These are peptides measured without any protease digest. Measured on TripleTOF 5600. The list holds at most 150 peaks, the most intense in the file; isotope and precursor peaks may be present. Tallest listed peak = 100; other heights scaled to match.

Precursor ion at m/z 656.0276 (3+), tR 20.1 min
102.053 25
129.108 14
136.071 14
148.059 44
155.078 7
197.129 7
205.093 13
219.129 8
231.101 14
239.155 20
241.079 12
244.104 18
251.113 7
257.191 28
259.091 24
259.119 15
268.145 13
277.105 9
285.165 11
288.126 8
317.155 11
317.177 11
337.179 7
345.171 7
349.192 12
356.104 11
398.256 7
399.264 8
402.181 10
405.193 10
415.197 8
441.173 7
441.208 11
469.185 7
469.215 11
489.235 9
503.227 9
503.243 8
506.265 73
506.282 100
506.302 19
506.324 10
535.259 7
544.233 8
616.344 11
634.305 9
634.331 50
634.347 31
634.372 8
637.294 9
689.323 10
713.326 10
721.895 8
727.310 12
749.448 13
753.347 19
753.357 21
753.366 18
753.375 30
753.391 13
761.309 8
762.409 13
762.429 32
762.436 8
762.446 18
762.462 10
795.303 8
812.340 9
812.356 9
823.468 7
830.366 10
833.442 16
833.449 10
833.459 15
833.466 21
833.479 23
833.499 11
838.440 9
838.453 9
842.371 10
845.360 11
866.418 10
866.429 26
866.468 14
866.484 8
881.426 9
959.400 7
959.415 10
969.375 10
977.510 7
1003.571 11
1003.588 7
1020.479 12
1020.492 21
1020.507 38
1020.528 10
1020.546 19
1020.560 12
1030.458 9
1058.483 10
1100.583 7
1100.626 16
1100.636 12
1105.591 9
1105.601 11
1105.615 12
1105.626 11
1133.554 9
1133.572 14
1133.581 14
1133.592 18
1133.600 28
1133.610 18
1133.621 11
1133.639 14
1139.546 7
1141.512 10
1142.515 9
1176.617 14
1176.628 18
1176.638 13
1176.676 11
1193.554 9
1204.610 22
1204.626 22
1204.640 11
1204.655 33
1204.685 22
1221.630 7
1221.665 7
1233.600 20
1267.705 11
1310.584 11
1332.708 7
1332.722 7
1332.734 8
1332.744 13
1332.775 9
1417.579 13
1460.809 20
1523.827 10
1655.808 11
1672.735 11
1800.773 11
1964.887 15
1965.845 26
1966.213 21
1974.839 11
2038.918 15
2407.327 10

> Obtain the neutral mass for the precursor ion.
The value is 1965.061 Da, the product of (m/z − 1.00728) and 3.

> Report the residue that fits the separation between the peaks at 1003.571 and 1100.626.
gap=97.055; residue=proline (P); residue mass=97.053

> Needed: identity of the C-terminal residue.
R, arginine.

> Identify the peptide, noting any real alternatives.
[-17.0265]-QDEIQRLPGLAKQPSFR
Reliability: 0.99

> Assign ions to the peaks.
102.053 [imm(E)]; 356.104 [b3]; 398.256 [int. IQR]; 469.185 [b4]; 489.235 [y4-NH3]; 506.265 [y4]; 616.344 [y5-H2O]; 634.331 [y5]; 721.895 [b13-H2O^2+]; 749.448 [y13^2+]; 753.357 [b6]; 762.429 [y6]; 833.466 [y7]; 838.440 [a7]; 866.429 [b7]; 1003.571 [y9]; 1020.507 [b9]; 1100.626 [y10]; 1105.601 [a10]; 1133.592 [b10]; 1176.638 [a11]; 1204.626 [b11]; 1332.744 [b12]; 1460.809 [b13]

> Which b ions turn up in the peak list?
b3, b4, b6, b7, b9, b10, b11, b12 and b13.